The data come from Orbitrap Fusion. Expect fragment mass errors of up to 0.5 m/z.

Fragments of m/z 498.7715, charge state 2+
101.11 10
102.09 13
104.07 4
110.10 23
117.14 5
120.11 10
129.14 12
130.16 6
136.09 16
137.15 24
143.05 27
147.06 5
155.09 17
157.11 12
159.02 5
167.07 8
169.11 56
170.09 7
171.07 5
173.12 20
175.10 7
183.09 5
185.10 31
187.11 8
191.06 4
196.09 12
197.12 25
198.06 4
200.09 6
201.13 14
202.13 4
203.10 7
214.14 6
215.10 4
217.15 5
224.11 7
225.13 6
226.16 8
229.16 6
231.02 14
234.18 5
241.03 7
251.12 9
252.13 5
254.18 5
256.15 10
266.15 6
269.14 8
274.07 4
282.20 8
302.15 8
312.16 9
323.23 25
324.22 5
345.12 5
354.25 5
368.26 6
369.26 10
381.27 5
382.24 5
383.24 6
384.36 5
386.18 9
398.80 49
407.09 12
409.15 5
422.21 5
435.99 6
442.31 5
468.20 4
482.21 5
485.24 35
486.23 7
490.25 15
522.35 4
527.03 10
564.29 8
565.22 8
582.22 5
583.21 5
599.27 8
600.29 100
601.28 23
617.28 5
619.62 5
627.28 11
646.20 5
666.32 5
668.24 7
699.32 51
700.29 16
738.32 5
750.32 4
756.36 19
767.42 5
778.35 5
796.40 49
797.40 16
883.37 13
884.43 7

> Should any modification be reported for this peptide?
Yes, the peptide carries a heavy SILAC label on R9.

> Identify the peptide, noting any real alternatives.
* ISPVDVNSR[Label:13C(6)15N(4)]: high, 99%

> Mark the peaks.
- y(1), 185.10
- y(3), 386.18
- y(4), 485.24
- y(5), 600.29
- y(6), 699.32
- y(7), 796.40
- y(7)^2+, 398.80
- y(8), 883.37
- b(2), 201.13
- y(1)-H2O, 167.07
- y(4)-NH3, 468.20
- y(5)-H2O, 582.22
- y(7)-H2O, 778.35
- b(2)-H2O, 183.09
- a(2), 173.12
- y(4) 13C, 486.23
- y(5) 13C, 601.28
- y(6) 13C, 700.29
- y(7) 13C, 797.40
- y(8) 13C, 884.43

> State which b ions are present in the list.
b2.

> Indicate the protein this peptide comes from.
Integrator complex subunit 13 (INTS13, Q9NVM9), residues 337 to 345.

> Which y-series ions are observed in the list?
y1, y3, y4, y5, y6, y7 and y8.